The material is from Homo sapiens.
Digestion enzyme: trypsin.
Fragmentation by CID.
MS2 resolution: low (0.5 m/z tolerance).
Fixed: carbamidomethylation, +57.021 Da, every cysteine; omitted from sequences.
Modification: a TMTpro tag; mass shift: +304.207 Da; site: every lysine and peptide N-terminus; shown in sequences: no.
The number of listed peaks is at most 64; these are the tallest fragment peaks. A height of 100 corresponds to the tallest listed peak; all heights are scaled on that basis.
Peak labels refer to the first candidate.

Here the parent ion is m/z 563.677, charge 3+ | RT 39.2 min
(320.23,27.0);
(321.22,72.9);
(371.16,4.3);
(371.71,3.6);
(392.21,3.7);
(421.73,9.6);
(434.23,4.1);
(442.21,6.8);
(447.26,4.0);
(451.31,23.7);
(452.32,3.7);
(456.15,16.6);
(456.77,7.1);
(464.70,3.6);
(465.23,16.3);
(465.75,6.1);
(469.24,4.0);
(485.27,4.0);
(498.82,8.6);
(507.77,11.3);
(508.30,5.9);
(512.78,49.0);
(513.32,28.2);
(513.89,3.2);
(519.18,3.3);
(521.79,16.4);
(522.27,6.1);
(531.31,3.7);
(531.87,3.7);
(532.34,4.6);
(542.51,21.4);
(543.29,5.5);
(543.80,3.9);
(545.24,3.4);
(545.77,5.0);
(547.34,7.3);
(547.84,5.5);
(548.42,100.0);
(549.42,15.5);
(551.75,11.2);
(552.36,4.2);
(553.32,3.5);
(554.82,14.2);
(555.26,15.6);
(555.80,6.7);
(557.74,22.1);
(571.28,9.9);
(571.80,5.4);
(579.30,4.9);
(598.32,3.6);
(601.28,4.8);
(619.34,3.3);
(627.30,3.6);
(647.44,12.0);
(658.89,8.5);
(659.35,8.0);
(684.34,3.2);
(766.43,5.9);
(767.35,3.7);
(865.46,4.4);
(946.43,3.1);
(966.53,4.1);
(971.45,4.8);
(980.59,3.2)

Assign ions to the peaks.
548.42 y2 | 512.78 b7-H2O 2+ | 451.31 y1 | 557.74 p-H2O 3+ | 456.15 b6-H2O 2+ | 521.79 b7 2+ | 465.23 b6 2+ | 549.42 y2 isotope | 647.44 y3 | 571.28 b8 2+ | 421.73 b5 2+ | 547.34 b2 | 434.23 b1 | 452.32 y1 isotope | 684.34 b3

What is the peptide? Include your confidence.
- ELHGTSIVPK (very high)

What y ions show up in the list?
y1, y2 and y3.

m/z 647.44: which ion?
The peak at m/z 647.44 is the ion y3, which here means the last 3 residues (VPK), charge 1+.